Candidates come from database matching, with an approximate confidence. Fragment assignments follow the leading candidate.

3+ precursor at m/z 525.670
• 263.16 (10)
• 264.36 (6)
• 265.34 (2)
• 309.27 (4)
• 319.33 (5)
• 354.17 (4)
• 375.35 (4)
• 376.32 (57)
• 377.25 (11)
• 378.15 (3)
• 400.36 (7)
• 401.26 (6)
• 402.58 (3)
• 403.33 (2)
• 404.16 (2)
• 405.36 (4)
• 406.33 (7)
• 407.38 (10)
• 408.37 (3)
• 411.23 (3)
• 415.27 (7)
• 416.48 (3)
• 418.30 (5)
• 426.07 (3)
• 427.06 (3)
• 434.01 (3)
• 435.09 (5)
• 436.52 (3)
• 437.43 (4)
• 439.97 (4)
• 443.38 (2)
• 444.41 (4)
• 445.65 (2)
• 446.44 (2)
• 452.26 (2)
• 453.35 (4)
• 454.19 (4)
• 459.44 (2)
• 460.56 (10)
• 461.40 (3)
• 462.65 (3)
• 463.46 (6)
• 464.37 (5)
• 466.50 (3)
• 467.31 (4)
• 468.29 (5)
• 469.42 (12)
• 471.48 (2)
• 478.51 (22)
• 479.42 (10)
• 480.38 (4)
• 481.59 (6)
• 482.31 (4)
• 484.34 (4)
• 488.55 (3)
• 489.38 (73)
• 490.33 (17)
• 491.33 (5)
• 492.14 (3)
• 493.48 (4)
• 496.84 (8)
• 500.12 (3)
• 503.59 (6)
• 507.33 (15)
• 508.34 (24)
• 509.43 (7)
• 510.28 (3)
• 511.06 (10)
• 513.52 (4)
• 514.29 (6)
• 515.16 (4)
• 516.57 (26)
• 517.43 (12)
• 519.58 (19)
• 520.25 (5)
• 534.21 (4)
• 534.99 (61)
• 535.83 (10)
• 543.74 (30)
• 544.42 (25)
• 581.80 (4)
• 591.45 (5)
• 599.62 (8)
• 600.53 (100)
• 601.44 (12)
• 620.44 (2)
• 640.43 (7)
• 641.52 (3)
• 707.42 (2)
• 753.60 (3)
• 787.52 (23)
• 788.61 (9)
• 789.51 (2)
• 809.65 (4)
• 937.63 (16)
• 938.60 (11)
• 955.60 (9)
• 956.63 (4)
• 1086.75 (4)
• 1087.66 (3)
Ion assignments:
376.32 → y1
489.38 → y2
620.44 → y3
707.42 → y4
640.43 → b4
753.60 → b5
955.60 → b7
478.51 → b7^2
1086.75 → b8
543.74 → b8^2
600.53 → b9^2
937.63 → b7-H2O
469.42 → b7-H2O^2
534.99 → b8-H2O^2
490.33 → y2 13C
641.52 → b4 13C
938.60 → b7-H2O 13C
956.63 → b7 13C
1087.66 → b8 13C
ID: [+229.1629]-IVVVLDSMIK[+229.1629]
Confidence in the match: high
Close rivals: n/a
Modifications: a TMT 6/10/11-plex tag on the N-terminus and a TMT 6/10/11-plex tag on K10
Elemental formula: C67[13C]8H133N13[15N]2O18S
Theoretical neutral mass: 1573.9883 Da
Explained intensity: 46%
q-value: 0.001
Protein: WD repeat domain phosphoinositide-interacting protein 3 (WDR45B, Q5MNZ6)
Neutral mass: 1573.988 Da
Stretches of unproven order: I1-V4

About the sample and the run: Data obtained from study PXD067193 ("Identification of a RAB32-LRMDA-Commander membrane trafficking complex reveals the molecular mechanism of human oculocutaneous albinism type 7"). Sampled organism(s): Homo sapiens. Recorded for this sample: material: GFP-trap pulldown from cultured cells; treatment: GFP-trap pull-down; method: TMT 10plex, high-pH fractionated, SPS-MS3, Proteome Discoverer result file. Enzymatic digestion was performed using trypsin. How were the ions fragmented? By CID. Fragment tolerance: 0.5 m/z.